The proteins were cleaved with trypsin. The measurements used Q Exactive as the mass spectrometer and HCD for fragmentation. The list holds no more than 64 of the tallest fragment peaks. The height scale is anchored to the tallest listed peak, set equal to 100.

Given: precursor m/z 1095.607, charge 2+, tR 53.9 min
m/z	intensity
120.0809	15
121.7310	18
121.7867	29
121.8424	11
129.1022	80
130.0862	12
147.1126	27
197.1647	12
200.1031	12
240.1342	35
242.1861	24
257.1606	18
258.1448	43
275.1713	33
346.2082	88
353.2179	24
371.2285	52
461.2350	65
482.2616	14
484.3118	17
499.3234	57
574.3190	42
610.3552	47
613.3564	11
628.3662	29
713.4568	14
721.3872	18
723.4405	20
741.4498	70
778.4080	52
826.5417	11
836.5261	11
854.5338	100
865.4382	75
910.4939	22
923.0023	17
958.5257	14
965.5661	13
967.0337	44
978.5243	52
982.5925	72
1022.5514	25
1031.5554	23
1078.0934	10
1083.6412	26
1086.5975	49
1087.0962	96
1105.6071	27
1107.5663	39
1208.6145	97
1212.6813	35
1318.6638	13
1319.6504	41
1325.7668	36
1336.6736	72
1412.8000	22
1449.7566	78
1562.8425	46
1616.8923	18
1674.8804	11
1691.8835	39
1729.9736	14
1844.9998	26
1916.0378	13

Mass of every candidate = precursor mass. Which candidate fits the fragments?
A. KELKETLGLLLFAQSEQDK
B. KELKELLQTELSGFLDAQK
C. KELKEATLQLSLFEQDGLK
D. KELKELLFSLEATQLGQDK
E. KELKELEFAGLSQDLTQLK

KELKELLQTELSGFLDAQK, labeled B.

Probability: 99%
Annotated peaks: 120.0809 = imm(F), 129.1022 = y1-H2O, 130.0862 = y1-NH3, 147.1126 = y1, 200.1031 = int AQ, 240.1342 = b2-H2O, 242.1861 = int LK, 257.1606 = y2-H2O, 258.1448 = b2, 275.1713 = y2, 346.2082 = y3, 353.2179 = b3-H2O, 371.2285 = b3, 461.2350 = y4, 484.3118 = int LKEL, 499.3234 = b4, 574.3190 = y5, 610.3552 = b5-H2O, 628.3662 = b5, 713.4568 = a6, 721.3872 = y6, 723.4405 = b6-H2O, 741.4498 = b6, 778.4080 = y7, 826.5417 = a7, 836.5261 = b7-H2O, 854.5338 = b7, 865.4382 = y8, 910.4939 = y16^2, 923.0023 = b16^2, 958.5257 = b17^2, 965.5661 = b8-NH3, 967.0337 = y17^2, 978.5243 = y9, 982.5925 = b8, 1022.5514 = b18^2, 1031.5554 = y18^2, 1083.6412 = b9, 1086.5975 = parent-H2O^2, 1087.0962 = parent-NH3^2, 1107.5663 = y10, 1208.6145 = y11, 1212.6813 = b10, 1318.6638 = y12-H2O, 1319.6504 = y12-NH3, 1325.7668 = b11, 1336.6736 = y12, 1412.8000 = b12, 1449.7566 = y13, 1562.8425 = y14, 1616.8923 = b14, 1691.8835 = y15, 1729.9736 = b15, 1844.9998 = b16, 1916.0378 = b17